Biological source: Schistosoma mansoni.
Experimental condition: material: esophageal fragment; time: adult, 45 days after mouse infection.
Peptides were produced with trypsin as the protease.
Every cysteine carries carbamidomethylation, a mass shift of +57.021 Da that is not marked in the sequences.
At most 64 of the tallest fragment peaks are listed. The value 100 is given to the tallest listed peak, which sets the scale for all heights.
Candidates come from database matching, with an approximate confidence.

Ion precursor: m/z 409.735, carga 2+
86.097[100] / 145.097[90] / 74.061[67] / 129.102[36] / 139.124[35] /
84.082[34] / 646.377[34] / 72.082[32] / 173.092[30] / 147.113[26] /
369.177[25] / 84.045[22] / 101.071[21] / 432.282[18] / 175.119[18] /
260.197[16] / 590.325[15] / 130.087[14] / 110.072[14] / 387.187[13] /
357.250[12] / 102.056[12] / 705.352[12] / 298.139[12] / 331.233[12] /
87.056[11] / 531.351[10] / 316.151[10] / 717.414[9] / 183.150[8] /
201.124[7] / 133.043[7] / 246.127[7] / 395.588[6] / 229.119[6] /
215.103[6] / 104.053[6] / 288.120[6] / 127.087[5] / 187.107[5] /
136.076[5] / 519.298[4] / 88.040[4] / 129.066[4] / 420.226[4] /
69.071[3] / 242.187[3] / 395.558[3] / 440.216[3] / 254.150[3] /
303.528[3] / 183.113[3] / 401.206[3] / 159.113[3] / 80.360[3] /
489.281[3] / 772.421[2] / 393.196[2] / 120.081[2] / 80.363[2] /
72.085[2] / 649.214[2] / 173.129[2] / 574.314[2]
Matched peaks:
ion	m/z
y1 +K	147.113
y2 +L	260.197
y3 +A	331.233
y4 +T	432.282
y5 +V	531.351
y6 +D	646.377
y7 +A	717.414
b2 +TA	173.092
b3 +D	288.120
b4 +V	387.187
y1-H2O	129.102
y1-NH3	130.087
y2-H2O	242.187
b4-H2O	369.177
a1	74.061
a2	145.097
VT-CO internal	173.129
VT-H2O internal	183.113
DV-CO internal	187.107
VT internal	201.124
DV internal	215.103
DVT-H2O internal	298.139
DVT internal	316.151
immonium V	72.082
immonium K-NH3	84.082
immonium L/I	86.097
immonium D	88.040
Candidate sequences:
- TADVTALK (secure, 99%)
PTMs: none; Bonds covered: 7 of 7; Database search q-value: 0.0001; Protein's organism: Schistosoma mansoni; Residues the ladder does not order: none